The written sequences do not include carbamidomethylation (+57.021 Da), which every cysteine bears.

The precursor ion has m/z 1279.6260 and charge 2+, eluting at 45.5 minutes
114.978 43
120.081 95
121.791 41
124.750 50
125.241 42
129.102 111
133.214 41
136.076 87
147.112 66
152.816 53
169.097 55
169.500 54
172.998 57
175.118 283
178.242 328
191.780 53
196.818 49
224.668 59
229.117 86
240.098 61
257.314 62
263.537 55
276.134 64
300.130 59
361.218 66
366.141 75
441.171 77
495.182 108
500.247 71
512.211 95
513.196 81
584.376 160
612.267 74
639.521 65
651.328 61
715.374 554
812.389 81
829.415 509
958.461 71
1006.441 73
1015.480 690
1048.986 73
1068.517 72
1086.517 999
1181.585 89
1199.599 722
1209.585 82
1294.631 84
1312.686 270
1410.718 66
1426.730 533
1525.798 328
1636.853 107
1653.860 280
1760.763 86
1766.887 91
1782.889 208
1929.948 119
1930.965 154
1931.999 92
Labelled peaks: 175.118 y1 | 361.218 y3 | 715.374 y6 | 829.415 y7 | 958.461 y8 | 1015.480 y9 | 1086.517 y10 | 1199.599 y11 | 1312.686 y12 | 1426.730 y13 | 1525.798 y14 | 1653.860 y15 | 1782.889 y16 | 1929.948 y17 | 229.117 b2 | 812.389 y7-17 | 1068.517 y10-18 | 1181.585 y11-18 | 612.267 b7-17 | 276.134 int(GAF) | 300.130 int(NGGA) | 120.081 imm F | 1930.965 y17 isotope
Assignment: VETNGGAFEQVNLLAGENPNE(me)SVR
How sure: 0.85
Runners-up: something unlisted (prob. 0.15)
Modifications: methylation on E21 | Formula: C108H172N32O40 | Error: -1.3 ppm | Bonds covered: 15 of 23 | Observed mass: 2557.237 Da | Order taken from the database: V1-E2, T3-A7, P19-E21, S22-V23

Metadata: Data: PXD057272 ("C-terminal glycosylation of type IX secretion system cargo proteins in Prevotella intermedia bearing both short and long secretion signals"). Sample origin: Prevotella intermedia ATCC 25611 = DSM 20706. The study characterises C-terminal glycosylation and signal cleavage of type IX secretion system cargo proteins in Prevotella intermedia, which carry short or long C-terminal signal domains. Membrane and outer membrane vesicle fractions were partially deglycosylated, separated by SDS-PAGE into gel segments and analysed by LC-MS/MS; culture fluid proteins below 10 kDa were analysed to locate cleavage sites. Digestion: trypsin. Analysis was carried out on Orbitrap Fusion Lumos.